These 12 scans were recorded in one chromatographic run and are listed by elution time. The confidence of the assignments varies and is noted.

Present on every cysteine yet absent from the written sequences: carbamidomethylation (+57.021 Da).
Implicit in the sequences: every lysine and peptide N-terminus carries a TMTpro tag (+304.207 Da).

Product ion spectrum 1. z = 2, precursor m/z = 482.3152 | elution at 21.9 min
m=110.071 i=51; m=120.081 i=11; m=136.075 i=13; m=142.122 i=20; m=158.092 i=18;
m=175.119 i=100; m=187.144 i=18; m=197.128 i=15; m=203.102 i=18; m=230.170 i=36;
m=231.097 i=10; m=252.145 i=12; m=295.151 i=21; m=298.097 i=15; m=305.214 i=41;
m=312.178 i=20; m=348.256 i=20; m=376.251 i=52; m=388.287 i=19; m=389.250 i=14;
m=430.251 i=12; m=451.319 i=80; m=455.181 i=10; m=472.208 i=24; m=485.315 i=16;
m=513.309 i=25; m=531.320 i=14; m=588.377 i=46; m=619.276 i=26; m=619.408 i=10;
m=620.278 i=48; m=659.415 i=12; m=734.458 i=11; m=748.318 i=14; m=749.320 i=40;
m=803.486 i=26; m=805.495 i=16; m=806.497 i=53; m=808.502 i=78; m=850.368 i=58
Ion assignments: none
Sequences that fit: not identified

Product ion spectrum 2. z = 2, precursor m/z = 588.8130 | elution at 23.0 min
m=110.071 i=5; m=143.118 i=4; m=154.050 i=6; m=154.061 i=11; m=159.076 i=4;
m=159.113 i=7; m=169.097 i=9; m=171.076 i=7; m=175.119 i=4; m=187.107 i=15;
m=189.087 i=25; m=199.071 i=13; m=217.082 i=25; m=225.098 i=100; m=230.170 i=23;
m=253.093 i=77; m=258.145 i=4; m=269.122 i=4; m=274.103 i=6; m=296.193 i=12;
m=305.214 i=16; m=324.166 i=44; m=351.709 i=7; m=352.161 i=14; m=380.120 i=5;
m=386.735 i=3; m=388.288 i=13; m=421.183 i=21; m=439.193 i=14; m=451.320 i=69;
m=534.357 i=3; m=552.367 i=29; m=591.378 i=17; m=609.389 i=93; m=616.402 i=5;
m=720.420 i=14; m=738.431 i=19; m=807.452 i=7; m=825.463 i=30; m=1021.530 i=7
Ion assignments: none
Sequences that fit: none found

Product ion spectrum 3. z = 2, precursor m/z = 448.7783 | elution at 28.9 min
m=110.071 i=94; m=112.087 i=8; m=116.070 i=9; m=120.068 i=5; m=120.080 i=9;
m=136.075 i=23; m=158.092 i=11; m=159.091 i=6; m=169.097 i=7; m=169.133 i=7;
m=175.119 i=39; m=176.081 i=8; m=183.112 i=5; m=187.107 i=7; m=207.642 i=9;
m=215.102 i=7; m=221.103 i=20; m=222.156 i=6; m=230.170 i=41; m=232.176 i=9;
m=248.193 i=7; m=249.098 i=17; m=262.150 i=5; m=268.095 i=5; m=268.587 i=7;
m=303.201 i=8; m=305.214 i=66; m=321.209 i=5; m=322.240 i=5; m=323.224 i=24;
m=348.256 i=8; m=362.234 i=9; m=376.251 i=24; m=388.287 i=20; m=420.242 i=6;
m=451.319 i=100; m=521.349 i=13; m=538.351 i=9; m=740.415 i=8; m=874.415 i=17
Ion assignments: none
Sequences that fit: not identified

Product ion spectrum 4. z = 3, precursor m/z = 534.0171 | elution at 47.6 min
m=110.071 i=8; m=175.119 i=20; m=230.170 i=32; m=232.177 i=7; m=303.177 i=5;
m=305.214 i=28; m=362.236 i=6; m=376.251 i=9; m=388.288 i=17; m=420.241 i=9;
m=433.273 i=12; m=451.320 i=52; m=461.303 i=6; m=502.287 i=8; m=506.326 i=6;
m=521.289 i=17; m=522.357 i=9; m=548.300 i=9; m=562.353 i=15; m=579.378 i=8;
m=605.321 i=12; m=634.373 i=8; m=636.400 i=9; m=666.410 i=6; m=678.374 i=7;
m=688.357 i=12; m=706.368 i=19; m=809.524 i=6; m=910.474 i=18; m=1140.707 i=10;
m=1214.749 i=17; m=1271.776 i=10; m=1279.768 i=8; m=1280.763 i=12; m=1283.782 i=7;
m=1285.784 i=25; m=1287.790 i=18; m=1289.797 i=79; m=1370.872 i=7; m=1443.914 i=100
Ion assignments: intact tag 305.214 | b1 362.236 | y1 451.320 | y2 522.357 | y3-NH3 562.353 | y3 579.378 | y4 636.400
Sequences that fit:
1. GLGKGGAK - probable, 90%
Theoretical neutral mass: 1599.0290 Da
Precursor mass error: +0.3 ppm
Explained intensity: 19%
Protein match: Histone H4 (H4c1, P62806)
Residues: 10-17
Protein's organism: Mus musculus

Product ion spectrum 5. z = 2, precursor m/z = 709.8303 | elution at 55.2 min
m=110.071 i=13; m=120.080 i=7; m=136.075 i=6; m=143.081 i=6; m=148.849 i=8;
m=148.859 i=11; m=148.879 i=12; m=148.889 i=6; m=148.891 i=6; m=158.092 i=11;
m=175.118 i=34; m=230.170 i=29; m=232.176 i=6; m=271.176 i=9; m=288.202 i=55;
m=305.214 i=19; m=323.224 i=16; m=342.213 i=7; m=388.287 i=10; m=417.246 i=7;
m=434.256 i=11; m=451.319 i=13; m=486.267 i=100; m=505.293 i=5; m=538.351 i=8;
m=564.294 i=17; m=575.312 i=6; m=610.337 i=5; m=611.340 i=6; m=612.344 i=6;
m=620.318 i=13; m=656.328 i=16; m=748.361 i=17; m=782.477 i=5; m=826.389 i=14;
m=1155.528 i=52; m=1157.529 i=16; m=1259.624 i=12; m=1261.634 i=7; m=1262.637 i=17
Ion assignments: none
Sequences that fit: no reliable match

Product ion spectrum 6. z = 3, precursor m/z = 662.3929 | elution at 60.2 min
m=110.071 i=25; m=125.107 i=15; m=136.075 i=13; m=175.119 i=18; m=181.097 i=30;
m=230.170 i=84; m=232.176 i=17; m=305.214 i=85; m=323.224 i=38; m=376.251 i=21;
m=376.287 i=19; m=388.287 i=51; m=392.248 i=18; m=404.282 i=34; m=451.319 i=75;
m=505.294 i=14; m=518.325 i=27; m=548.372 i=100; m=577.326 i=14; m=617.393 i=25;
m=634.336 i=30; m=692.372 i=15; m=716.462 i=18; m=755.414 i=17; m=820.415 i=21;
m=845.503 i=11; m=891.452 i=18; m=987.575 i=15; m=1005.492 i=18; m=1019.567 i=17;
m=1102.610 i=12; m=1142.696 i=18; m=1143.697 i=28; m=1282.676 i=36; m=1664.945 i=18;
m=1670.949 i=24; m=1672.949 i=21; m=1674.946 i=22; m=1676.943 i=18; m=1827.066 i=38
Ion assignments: intact tag 305.214 | b1 376.251 | y1 451.319 | b2 505.294 | y2 548.372 | b3 634.336 | b4 820.415 | b5 891.452 | b6 1005.492
Sequences that fit:
1. AEEWANKPK - confident, 99%
Theoretical neutral mass: 1984.1563 Da
Precursor mass error: +0.3 ppm
Explained intensity: 34%
Protein match: Probable E3 ubiquitin-protein ligase IRF2BPL (Irf2bpl, Q8K3X4)
Residues: 344-352
Protein's organism: Mus musculus

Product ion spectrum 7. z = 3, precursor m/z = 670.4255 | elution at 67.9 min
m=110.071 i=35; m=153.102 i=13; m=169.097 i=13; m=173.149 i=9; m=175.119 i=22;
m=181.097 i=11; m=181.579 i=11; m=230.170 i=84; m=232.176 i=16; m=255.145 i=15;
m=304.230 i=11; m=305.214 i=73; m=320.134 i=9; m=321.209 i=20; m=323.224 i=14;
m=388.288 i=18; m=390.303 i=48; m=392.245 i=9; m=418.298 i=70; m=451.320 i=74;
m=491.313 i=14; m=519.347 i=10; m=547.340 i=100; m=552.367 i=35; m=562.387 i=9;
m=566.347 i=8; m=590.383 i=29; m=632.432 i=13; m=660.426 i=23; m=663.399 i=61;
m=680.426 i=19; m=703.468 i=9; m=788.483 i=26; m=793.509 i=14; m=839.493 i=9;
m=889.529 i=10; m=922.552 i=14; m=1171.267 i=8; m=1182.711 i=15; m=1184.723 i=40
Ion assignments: none
Sequences that fit: no confident match

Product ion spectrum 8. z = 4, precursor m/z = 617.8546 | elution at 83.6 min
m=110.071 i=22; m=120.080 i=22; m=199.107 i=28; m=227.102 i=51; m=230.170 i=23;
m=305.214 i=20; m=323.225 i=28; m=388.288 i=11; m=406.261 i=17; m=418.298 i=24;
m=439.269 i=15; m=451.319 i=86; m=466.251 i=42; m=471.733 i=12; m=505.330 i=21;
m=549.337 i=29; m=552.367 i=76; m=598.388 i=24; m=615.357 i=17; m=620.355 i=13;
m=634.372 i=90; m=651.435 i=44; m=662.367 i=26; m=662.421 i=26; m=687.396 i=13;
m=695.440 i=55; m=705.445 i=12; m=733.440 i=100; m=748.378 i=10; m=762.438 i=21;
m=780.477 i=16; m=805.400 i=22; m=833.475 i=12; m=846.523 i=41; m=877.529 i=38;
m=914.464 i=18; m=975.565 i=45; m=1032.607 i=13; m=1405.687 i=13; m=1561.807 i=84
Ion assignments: none
Sequences that fit: no confident match
Several fragments fit a peptide of similar m/z: TVEVLEPEVTK, 3+, precursor 618.04. Ions: y1 451.319 | b2 505.330 | y2 552.367 | b3 634.372 | y3 651.435 | b4 733.440 | y4 780.477 | b5 846.523 | y5 877.529 | b6 975.565

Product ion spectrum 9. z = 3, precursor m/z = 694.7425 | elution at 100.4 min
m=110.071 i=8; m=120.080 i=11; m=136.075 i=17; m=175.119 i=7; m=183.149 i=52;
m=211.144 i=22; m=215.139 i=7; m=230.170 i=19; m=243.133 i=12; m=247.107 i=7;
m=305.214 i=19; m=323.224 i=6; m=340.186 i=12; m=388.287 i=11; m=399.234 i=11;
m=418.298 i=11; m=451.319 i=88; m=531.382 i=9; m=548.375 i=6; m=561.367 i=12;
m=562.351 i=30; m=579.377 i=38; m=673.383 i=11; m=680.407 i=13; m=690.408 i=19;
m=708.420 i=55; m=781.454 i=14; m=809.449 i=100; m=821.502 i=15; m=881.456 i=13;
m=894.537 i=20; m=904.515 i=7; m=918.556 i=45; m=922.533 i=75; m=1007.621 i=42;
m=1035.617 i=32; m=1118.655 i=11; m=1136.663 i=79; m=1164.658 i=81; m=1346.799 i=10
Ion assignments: none
Sequences that fit: no reliable match

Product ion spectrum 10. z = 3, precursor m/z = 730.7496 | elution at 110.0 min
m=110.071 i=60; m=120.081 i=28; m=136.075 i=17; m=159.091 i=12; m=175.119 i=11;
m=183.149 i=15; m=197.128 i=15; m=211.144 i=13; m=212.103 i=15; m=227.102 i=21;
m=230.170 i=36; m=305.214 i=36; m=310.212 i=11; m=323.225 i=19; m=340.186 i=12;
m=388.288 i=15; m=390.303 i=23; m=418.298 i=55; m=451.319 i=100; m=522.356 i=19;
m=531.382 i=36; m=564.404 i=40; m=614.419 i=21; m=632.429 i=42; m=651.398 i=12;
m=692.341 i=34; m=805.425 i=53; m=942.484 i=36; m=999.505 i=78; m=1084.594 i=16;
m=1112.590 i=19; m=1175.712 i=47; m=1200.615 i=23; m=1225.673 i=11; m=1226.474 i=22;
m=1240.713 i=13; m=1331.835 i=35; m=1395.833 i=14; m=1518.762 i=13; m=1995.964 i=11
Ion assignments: none
Sequences that fit: unidentified

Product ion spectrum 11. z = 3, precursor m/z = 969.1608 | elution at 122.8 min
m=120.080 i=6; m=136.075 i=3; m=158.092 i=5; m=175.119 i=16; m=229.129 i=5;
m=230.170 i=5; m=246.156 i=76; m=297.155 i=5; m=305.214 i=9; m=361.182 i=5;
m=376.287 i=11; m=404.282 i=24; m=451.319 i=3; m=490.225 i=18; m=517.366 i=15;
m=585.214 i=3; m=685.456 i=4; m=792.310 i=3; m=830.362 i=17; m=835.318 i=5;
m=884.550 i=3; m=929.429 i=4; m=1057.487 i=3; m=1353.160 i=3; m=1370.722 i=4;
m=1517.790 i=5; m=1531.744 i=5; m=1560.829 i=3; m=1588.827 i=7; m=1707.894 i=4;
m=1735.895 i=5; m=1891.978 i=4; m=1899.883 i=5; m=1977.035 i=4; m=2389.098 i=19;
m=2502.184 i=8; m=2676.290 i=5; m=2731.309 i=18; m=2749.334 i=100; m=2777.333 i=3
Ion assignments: none
Sequences that fit: unknown

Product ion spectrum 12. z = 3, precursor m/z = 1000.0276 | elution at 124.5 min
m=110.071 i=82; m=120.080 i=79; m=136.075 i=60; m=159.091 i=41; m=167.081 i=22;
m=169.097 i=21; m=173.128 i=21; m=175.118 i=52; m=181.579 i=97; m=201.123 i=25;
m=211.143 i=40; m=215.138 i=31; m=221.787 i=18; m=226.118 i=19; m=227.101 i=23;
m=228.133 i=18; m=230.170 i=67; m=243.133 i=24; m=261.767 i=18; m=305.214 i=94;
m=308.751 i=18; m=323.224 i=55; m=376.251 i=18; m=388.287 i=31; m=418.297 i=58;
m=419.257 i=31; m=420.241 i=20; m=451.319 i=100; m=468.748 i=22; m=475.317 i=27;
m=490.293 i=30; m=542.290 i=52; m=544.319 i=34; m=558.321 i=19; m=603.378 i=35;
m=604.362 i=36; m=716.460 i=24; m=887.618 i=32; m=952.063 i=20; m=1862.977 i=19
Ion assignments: none
Sequences that fit: no peptide assigned

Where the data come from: Origin (species): Mus musculus. Conditions of this sample: material: chondrocytes; extract: total protein (unenriched); fraction: 09. Proteins were digested with trypsin. The instrument in this experiment was Orbitrap Fusion Lumos.